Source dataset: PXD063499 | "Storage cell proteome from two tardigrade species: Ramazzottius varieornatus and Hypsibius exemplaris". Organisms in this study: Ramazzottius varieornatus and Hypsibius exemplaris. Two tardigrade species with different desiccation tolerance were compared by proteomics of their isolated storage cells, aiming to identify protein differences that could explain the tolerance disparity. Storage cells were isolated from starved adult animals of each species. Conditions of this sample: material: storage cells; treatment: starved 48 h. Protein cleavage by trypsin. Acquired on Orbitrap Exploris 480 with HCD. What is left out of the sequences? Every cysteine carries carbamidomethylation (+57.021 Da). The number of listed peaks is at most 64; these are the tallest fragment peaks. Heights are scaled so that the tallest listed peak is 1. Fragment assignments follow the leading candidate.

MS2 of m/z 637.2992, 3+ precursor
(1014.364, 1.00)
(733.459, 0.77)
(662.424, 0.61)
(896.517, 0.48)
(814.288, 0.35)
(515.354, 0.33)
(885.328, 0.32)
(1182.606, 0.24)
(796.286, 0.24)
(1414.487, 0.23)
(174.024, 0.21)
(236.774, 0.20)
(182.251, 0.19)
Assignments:
- 515.354: y5+
- 662.424: y6+ +F
- 733.459: y7+ +A
- 896.517: y8+ +Y
- 814.288: b7+
- 885.328: b8+ +A
- 1014.364: b9+ +E
Interpretation: EHTEDSDAEYAFGVLVK
Estimated confidence: probable, 90%
Modified residues: none
Formula: C84H124N20O31
Calculated mass: 1908.8741 Da
Precursor mass error: +0.9 ppm
Explained intensity: 75%
Cleavages seen: 6 of 16
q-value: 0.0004
Organism: Hypsibius exemplaris
Measured neutral mass: 1908.876 Da
Order not fixed by the main ion series: E1-D7, G13-K17